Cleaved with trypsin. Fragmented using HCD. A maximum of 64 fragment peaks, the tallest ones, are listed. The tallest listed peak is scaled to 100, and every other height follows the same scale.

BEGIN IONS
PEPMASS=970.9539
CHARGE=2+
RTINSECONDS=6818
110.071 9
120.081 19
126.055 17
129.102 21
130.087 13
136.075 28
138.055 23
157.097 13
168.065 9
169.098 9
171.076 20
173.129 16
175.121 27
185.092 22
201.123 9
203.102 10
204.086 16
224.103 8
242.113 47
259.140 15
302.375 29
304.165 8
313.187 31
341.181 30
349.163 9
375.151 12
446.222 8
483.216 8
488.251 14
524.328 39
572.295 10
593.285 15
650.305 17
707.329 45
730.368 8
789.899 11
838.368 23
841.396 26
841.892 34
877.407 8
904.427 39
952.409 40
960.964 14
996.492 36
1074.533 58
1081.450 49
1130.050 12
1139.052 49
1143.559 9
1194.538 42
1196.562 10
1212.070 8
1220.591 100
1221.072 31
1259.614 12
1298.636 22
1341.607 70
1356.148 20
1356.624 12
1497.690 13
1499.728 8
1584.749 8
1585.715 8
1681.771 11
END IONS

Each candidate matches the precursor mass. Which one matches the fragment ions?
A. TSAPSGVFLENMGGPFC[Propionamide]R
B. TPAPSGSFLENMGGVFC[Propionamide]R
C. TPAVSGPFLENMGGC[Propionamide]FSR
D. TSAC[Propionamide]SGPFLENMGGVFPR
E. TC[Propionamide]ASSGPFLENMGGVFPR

Select A (TSAPSGVFLENMGGPFC[Propionamide]R). Matched b and y fragment ions: 14 for A, 3 for B, 1 for C, 4 for D and 2 for E.

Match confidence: good, 90%
Peak assignments: 120.081 F immonium | 171.076 b2-H2O | 175.121 y1 | 242.113 b3-H2O | 304.165 internal GVF | 341.181 internal PSGV | 349.163 y2 | 483.216 b6-H2O | 488.251 internal PSGVF | 593.285 y4 | 650.305 y5 | 707.329 y6 | 838.368 y7 | 841.396 y15 2+ | 841.892 y15 2+ isotope | 952.409 y8 | 1081.450 y9 | 1194.538 y10 | 1341.607 y11 | 1497.690 y13 | 1584.749 y14 | 1681.771 y15